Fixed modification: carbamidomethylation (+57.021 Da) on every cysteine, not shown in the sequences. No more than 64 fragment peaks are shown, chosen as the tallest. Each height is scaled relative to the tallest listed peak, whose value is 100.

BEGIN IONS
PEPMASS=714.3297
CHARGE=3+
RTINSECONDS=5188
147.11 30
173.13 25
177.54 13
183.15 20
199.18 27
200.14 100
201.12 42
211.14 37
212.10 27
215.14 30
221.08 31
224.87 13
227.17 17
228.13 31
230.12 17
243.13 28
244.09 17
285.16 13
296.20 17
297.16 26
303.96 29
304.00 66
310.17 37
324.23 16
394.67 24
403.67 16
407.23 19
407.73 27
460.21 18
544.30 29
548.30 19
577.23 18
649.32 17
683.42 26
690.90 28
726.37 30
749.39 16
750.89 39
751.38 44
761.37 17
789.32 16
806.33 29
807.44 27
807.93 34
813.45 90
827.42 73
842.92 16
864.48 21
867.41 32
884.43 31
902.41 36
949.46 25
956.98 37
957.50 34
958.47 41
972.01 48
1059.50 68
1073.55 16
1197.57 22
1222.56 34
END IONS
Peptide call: QM(ox)DSVTQLYTMTSSLEYK, probability 0.99
PTMs: oxidation on M2 | Elemental formula: C91H145N21O34S2 | Calculated monoisotopic mass: 2139.9704 Da | Precursor error: -1.5 ppm | Bond coverage: 9 of 17 | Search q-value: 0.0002 | Neutral mass: 2139.967 Da
Peaks accounted for: y1 147.11, y2 310.17, y6 726.37, y7 827.42, y8 958.47, y9 1059.50, y10 1222.56, b5 577.23, b7 806.33, y15-NH3 2+ 867.41, b2-CH4SO 212.10, b7-NH3 789.32, b8-NH3 902.41

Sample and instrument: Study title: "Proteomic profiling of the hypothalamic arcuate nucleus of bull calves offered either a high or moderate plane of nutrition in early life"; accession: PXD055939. Organism(s): Bos taurus. Sample conditions: material: hypothalamic arcuate nucleus. The digest was prepared with trypsin. Measured on Q Exactive HF (HCD).